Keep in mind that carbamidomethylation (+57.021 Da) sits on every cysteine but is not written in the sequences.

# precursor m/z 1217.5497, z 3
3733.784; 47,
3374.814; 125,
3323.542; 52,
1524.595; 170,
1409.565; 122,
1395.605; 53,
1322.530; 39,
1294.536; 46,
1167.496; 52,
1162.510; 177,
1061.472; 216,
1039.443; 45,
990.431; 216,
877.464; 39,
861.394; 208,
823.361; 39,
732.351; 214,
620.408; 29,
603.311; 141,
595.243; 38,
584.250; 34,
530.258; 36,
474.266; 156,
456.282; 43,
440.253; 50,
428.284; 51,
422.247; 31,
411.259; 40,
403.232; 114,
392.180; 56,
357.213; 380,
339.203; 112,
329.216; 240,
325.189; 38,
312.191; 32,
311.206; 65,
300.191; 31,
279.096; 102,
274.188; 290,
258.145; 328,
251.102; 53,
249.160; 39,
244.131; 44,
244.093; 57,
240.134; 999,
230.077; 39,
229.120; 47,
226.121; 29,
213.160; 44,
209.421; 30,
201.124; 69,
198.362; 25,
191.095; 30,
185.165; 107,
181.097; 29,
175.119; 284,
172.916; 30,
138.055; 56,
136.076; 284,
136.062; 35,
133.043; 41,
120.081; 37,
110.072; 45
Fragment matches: y1 +R = 175.119; y2 +V = 274.188; y3 +E = 403.232; y4 +A = 474.266; y5 +E = 603.311; y6 +E = 732.351; y7 +E = 861.394; y8 +E = 990.431; y9 +A = 1061.472; y10 +T = 1162.510; y11 +C = 1322.530; y12 +S = 1409.565; y13 +D = 1524.595; b3 +GSL = 258.145; b4 +V = 357.213; b5 +V = 456.282; b26(2+) = 1395.605; y4-NH3(2+) = 229.120; b3-H2O = 240.134; b4-H2O = 339.203; a4 = 329.216; a5 = 428.284; internal-LV-CO = 185.165; internal-SL = 201.124; internal-LV = 213.160; internal-N(+0.98)GG = 230.077; internal-DQ = 244.093; internal-DY-CO = 251.102; internal-DY = 279.096; internal-SLV = 300.191; internal-IDY = 392.180; immonium H = 110.072; immonium C(cam) = 133.043; immonium Y = 136.076
Top hit: GSLVVTN(+0.98)GGVEHDLDQIDYIDSCTAEEEEAEVR, probability 0.80 or GSLVVTNGGVEHDLDQ(+0.98)IDYIDSCTAEEEEAEVR, probability 0.10 or GSLVVTNGGVEHDLDQIDYIDSCTAEEEEAEVR as its M+1 isotope, probability 0.05
Protein: DISP complex protein LRCH3 (LRCH3, Q96II8)
Location: 359-391

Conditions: Sample species: Homo sapiens. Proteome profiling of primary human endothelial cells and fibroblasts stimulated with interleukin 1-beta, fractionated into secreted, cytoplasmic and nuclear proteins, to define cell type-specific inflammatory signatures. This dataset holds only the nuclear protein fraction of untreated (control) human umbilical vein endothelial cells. Cleaved with trypsin. Fragmentation mode: HCD.